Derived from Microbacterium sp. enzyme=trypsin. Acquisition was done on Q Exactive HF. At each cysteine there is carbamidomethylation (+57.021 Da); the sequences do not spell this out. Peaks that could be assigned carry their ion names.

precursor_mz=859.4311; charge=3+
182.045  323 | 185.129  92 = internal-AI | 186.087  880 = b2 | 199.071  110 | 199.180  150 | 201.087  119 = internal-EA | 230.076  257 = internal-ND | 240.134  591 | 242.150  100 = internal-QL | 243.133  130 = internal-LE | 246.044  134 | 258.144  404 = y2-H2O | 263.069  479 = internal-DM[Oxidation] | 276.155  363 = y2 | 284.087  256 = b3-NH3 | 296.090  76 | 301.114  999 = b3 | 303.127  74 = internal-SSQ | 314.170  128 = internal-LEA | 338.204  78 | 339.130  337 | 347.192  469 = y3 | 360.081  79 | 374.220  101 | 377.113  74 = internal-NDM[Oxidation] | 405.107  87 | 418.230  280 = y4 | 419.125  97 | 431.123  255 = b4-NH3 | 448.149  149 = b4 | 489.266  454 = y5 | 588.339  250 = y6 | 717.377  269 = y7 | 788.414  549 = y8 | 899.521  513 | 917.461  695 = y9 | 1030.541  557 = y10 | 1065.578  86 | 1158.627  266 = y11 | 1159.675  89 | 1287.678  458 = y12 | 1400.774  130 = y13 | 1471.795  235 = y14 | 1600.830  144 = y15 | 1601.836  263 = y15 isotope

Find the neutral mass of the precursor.
In daltons, 2575.271, from (m/z − 1.00728) × 3.

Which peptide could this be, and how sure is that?
ANDM[Oxidation]SSQLLEAIEKLEAEVAAAEK [near certain, 99%]

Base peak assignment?
m/z 301.114 represents b3, namely the first 3 residues (AND), charge 1+.

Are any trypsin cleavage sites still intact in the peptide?
The enzyme failed to cut after K14, giving a count of 1.

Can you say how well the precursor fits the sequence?
The calculated value is m/z 859.4302, and the resulting error is +1.1 ppm.

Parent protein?
DUF349 domain-containing protein (PWF71_08000, A0AAJ6ARF9, Microbacterium maritypicum), residues 403 to 426 (shared; other genes: 1).